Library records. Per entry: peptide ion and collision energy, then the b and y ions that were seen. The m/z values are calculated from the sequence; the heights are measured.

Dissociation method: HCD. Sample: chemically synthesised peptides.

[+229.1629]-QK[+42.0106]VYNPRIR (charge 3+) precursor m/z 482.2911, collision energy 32
175.119 99 [y1]
264.671 49 [b2^2]
271.182 32 [y4^2]
288.203 13 [y2]
314.205 23 [b3^2]
328.204 6 [y5^2]
358.229 15 [b1]
409.735 5 [y6^2]
459.269 12 [y7^2]
528.334 100 [b2]
541.357 23 [y4]
544.322 32 [y8^2]
579.335 89 [b7^2]
627.403 86 [b3]
635.877 35 [b8^2]
655.400 9 [y5]
790.466 19 [b4]
818.463 6 [y6]
904.509 17 [b5]

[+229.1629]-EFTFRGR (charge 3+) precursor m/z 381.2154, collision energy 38
175.119 33 [y1]
194.624 4 [y3^2]
232.140 50 [y2]
268.159 11 [y4^2]
318.682 8 [y5^2]
359.213 100 [b1]
388.242 1 [y3]
392.217 36 [y6^2]
455.753 2 [b5^2]
506.281 34 [b2]
535.310 2 [y4]
607.329 11 [b3]
636.358 2 [y5]
754.397 1 [b4]
783.426 2 [y6]

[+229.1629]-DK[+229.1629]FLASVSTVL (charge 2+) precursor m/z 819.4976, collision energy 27
231.170 6 [y2]
332.218 1 [y3]
345.197 7 [b1]
419.250 2 [y4]
517.326 10 [b5^2]
518.318 1 [y5]
560.842 15 [b6^2]
610.376 39 [b7^2]
653.892 38 [b8^2]
702.455 1 [b2]
704.416 85 [b9^2]
753.950 100 [b10^2]
849.523 2 [b3]
962.608 2 [b4]
1033.645 4 [b5]
1120.677 2 [b6]
1219.745 3 [b7]
1293.798 2 [y10]
1306.777 3 [b8]
1407.825 1 [b9]

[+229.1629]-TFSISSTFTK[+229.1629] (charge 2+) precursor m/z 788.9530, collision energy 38
331.218 88 [b1]
376.276 80 [y1]
477.323 54 [y2]
478.286 50 [b2]
565.318 100 [b3]
624.392 39 [y3]
678.402 40 [b4]
725.440 23 [y4]
765.434 33 [b5]
812.472 29 [y5]
852.466 17 [b6]
899.504 58 [y6]
953.514 17 [b7]
1012.588 14 [y7]
1099.620 20 [y8]
1100.583 14 [b8]
1201.630 8 [b9]
1246.688 17 [y9]

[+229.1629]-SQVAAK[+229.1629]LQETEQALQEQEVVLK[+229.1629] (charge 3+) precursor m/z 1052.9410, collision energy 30
317.202 6 [b1]
376.276 56 [y1]
445.261 6 [b2]
489.360 54 [y2]
522.334 11 [b6^2]
544.329 11 [b3]
578.876 13 [b7^2]
588.428 50 [y3]
601.353 1 [y8^2]
615.366 9 [b4]
642.906 16 [b8^2]
657.895 1 [y9^2]
686.403 7 [b5]
687.497 34 [y4]
693.414 4 [y10^2]
707.427 29 [b9^2]
757.443 2 [y11^2]
757.951 15 [b10^2]
816.539 29 [y5]
822.472 43 [b11^2]
872.488 12 [y13^2]
886.501 68 [b12^2]
922.020 100 [b13^2]
944.598 33 [y6]
978.562 89 [b14^2]
1042.591 70 [b15^2]
1073.640 45 [y7]
1107.113 56 [b16^2]
1156.745 6 [b7]
1171.142 34 [b17^2]
1201.699 43 [y8]
1235.663 49 [b18^2]
1271.728 10 [y18^2]
1285.197 43 [b19^2]
1307.247 11 [y19^2]
1314.783 26 [y9]
1334.732 33 [b20^2]
1356.781 5 [y20^2]
1385.820 16 [y10]
1391.274 18 [b21^2]
1413.847 5 [b9]
1420.810 2 [y21^2]
1513.879 7 [y11]
1514.894 6 [b10]
1642.921 5 [y12]
1643.937 5 [b11]
1743.969 5 [y13]
1771.995 2 [b12]
1843.033 4 [b13]
1873.012 2 [y14]

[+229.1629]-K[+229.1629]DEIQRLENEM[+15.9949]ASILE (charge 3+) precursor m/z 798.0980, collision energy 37
148.060 74 [y1]
261.145 100 [y2]
294.218 13 [b1^2]
351.731 58 [b2^2]
374.229 3 [y3]
416.252 24 [b3^2]
472.794 8 [b4^2]
536.824 9 [b5^2]
587.428 21 [b1]
614.874 13 [b6^2]
671.416 7 [b7^2]
702.455 25 [b2]
735.938 28 [b8^2]
792.959 13 [b9^2]
831.498 7 [b3]
857.480 70 [b10^2]
930.998 24 [b11^2]
944.582 4 [b4]
966.517 25 [b12^2]
1010.033 42 [b13^2]
1066.575 8 [b14^2]

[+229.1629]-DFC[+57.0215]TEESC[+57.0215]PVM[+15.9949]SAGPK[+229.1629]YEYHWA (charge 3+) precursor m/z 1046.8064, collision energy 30
276.134 24 [y2]
345.197 40 [b1]
413.193 65 [y3]
492.266 17 [b2]
576.257 20 [y4]
652.296 27 [b3]
661.840 13 [y8^2]
690.351 20 [y9^2]
725.869 15 [y10^2]
753.344 28 [b4]
769.385 15 [y11^2]
842.903 12 [y12^2]
868.362 6 [y6]
882.386 50 [b5]
940.964 9 [y14^2]
1011.429 54 [b6]
1098.461 47 [b7]
1258.492 100 [b8]
1282.081 11 [b18^2]
1322.673 15 [y8]
1363.613 8 [b19^2]
1379.695 22 [y9]
1450.732 11 [y10]
1454.613 20 [b10]
1537.764 13 [y11]

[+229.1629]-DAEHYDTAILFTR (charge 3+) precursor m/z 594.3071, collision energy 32
175.119 15 [y1]
276.167 4 [y2]
341.672 93 [b4^2]
345.197 7 [b1]
416.234 8 [b2]
423.203 10 [b5^2]
423.235 9 [y3]
480.717 82 [b6^2]
531.240 23 [b7^2]
536.319 35 [y4]
545.277 100 [b3]
566.759 27 [b8^2]
618.822 6 [y10^2]
623.301 7 [b9^2]
649.403 35 [y5]
679.843 2 [b10^2]
682.336 42 [b4]
683.344 11 [y11^2]
720.440 29 [y6]
821.488 42 [y7]
845.399 1 [b5]
936.515 53 [y8]
960.426 1 [b6]
1099.578 25 [y9]
1132.511 1 [b8]

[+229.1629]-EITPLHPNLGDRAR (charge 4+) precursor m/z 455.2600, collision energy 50
175.119 19 [y1]
201.632 6 [y3^2]
246.156 14 [y2]
287.656 1 [y5^2]
344.198 3 [y6^2]
359.213 100 [b1]
401.220 3 [y7^2]
402.257 4 [y3]
449.746 5 [y8^2]
472.297 47 [b2]
573.345 34 [b3]
783.481 2 [b5]
801.433 1 [y7]

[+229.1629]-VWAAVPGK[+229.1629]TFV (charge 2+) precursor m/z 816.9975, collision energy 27
329.239 56 [b1]
439.271 2 [y6^2]
515.318 20 [b2]
586.355 21 [b3]
634.400 18 [b8^2]
652.882 1 [y10^2]
657.392 31 [b4]
684.924 16 [b9^2]
723.460 1 [y4]
756.461 87 [b5]
758.458 26 [b10^2]
877.534 100 [y6]
976.603 12 [y7]
1047.640 12 [y8]
1118.677 10 [y9]
1304.756 22 [y10]

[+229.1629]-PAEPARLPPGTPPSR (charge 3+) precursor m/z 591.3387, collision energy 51
175.119 74 [y1]
228.632 2 [y4^2]
262.151 3 [y2]
359.204 13 [y3]
398.260 50 [b2]
426.250 29 [b6^2]
456.257 48 [y4]
482.793 7 [b7^2]
527.303 100 [b3]
531.319 3 [b8^2]
608.356 6 [b10^2]
614.326 15 [y6]
623.357 8 [y12^2]
624.355 9 [b4]
695.393 16 [b5]
711.378 29 [y7]
808.431 28 [y8]
921.515 6 [y9]

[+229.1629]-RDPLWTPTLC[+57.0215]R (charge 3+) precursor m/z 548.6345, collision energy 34
175.119 9 [y1]
193.639 1 [b1^2]
251.153 57 [b2^2]
323.671 14 [y5^2]
335.150 1 [y2]
356.221 8 [b4^2]
374.195 3 [y6^2]
386.271 3 [b1]
448.234 3 [y3]
449.261 12 [b5^2]
501.298 5 [b2]
548.311 100 [b7^2]
598.835 6 [b8^2]
646.334 36 [y5]
655.377 4 [b9^2]
711.435 3 [b4]
735.392 3 [b10^2]
747.382 10 [y6]
897.514 1 [b5]
933.461 6 [y7]
1143.598 10 [y9]

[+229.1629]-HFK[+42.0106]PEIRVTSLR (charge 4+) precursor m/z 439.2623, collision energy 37
175.119 13 [y1]
184.118 4 [b1^2]
342.705 5 [b3^2]
357.549 2 [y9^3]
366.230 3 [y6^2]
367.229 43 [b1]
375.235 3 [y3]
414.251 2 [y10^3]
422.772 38 [y7^2]
476.283 4 [y4]
487.293 11 [y8^2]
514.298 18 [b2]
527.310 11 [b11^3]
535.819 100 [y9^2]
575.351 8 [y5]
620.872 11 [y10^2]
684.403 6 [b3]
694.406 5 [y11^2]